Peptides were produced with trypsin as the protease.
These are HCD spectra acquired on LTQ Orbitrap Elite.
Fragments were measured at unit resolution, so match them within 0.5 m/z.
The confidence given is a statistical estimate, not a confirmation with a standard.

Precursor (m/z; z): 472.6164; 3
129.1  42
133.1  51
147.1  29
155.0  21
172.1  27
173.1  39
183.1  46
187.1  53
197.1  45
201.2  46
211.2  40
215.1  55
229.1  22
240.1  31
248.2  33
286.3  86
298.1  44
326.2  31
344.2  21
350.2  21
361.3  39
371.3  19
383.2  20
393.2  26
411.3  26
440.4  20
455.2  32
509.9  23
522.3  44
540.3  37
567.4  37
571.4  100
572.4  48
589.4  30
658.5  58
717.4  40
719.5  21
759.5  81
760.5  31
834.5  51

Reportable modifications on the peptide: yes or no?
No modification to report.

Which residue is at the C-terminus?
K, that is, lysine.

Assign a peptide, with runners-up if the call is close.
ELTITVTSPLITK (near certain, 99%)

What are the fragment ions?
y1 147.1; a2 215.1; b4^2+ 229.1; y2 248.2; b3-18 326.2; b3 344.2; y3 361.3; b5-18 540.3; y5 571.4; y5 M+1 572.4; y6 658.5; y7 759.5; y7 M+1 760.5